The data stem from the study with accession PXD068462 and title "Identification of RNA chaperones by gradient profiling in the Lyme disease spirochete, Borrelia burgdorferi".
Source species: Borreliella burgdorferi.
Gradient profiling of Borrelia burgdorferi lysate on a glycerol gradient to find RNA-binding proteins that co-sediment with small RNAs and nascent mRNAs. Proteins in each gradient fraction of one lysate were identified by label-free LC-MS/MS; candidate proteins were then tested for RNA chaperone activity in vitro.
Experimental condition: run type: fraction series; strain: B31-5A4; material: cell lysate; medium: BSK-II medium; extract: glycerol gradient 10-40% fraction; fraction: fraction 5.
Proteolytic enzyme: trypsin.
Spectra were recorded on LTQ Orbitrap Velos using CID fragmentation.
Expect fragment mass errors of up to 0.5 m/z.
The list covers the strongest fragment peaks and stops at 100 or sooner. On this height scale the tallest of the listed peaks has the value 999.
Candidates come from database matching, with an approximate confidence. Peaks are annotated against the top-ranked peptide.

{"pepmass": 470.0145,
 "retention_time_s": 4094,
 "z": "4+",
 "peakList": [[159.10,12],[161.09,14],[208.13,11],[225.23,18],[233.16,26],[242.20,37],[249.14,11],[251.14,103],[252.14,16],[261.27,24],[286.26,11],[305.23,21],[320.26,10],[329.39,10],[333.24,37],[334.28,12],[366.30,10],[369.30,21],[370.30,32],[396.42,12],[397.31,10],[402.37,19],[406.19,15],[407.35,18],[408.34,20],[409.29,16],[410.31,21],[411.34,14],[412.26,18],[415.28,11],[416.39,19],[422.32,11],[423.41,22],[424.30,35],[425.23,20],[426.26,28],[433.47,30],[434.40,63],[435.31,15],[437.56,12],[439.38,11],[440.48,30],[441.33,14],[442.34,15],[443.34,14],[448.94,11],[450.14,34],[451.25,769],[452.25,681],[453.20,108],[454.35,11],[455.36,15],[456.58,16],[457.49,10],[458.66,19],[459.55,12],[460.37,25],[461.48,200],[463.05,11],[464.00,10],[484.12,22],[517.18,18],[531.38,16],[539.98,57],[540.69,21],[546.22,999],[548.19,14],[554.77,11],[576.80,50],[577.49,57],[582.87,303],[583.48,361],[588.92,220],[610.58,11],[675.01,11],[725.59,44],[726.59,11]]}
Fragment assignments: b2+ 242.20 | b4-H2O+ 410.31 | b8++ 451.25 | y10++ or y15+++ 546.22 | y16+++ 588.92 | y13++ 725.59
Likeliest peptide: LQSVTEKDKGFIELAAK
Assignment confidence: 0.99
Formula: C84H141N21O27
Calculated monoisotopic mass: 1876.0306 Da
Precursor mass error: -0.9 ppm
Backbone bonds with an ion: 4 of 16
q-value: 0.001
Order not shown by the fragments: S3-V4, T5-D8, K9-K17